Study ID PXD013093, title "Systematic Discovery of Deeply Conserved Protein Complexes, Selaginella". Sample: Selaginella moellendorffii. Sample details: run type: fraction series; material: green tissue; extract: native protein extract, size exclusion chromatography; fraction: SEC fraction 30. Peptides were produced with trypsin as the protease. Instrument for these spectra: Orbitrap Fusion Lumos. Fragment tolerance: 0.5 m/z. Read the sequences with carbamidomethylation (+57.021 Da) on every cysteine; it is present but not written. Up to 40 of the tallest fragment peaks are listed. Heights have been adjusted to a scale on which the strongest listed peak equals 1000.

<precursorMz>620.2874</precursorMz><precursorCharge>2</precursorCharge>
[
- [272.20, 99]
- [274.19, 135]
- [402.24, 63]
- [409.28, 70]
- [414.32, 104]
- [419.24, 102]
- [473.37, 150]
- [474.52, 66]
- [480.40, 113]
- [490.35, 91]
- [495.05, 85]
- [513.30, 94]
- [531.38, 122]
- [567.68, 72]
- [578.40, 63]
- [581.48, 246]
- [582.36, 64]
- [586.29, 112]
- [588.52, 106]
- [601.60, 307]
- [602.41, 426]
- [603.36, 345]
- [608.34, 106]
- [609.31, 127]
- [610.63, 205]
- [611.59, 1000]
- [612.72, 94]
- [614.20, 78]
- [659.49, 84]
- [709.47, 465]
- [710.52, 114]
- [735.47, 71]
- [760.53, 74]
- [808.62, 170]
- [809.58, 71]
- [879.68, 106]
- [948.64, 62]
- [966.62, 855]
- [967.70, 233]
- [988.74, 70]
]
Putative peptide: SWSAVQTAM[+15.9949]DK
Reliability: 99%
Alternatives: nothing close
Calculated monoisotopic mass: 1238.5601 Da
Precursor error: +0.1 ppm
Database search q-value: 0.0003
Protein: Methyltransferase domain-containing protein (SELMODRAFT_86924, D8R816)
Species: Selaginella moellendorffii
Measured neutral mass: 1238.560 Da
Order not shown by the fragments: S1-W2, M9-K11
Peaks accounted for: 409.28 y(3), 480.40 y(4), 581.48 y(5), 709.47 y(6), 808.62 y(7), 879.68 y(8), 966.62 y(9), 274.19 b(2), 531.38 b(5), 659.49 b(6), 760.53 b(7), 948.64 y(9)-18, 414.32 b(4)-18, 513.30 b(5)-18, 611.59 precursor-18^2, 582.36 y(5)+i, 710.52 y(6)+i, 809.58 y(7)+i, 967.70 y(9)+i